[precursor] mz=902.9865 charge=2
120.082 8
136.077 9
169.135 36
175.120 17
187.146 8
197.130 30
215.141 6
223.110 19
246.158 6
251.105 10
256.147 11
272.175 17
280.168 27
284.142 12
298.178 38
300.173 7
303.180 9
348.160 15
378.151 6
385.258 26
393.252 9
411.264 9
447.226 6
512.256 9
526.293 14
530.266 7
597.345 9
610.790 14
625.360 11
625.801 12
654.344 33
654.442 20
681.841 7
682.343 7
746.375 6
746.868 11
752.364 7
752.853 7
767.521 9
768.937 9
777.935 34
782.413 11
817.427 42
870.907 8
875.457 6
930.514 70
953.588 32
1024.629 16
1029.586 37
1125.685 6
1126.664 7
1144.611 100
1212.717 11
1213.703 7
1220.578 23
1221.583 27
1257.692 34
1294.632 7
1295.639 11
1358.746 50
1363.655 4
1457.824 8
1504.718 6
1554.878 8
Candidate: SYPVTLN[+0.9840]VLYGPDLPR (very high)
Calculated mass: 1803.9407 Da; Mass error: +9.8 ppm; Matched intensity: 65%; Bonds covered: 12 of 15; Residues the ladder does not order: S1-Y2, Y10-G11, P12-D13
Fragment ions:
136.077,Imm-Y
169.135,int PV-CO
175.120,y1
187.146,int TL-CO
197.130,int PV
215.141,int TL
223.110,a2
251.105,b2
272.175,y2
280.168,int PVT-H2O
298.178,int PVT
348.160,b3
385.258,y3
411.264,int PVTL
447.226,b4
526.293,int PVTLN[+0.9840]
530.266,b5-H2O
597.345,y5
625.360,int PVTLN[+0.9840]V
768.937,y14-H2O²⁺
777.935,y14²⁺
817.427,y7
875.457,b8
930.514,y8
1029.586,y9
1144.611,y10
1257.692,y11
1358.746,y12
1457.824,y13
1554.878,y14

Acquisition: The sample is from Homo sapiens. Enzyme used for proteolysis: trypsin. Fragmentation used: HCD.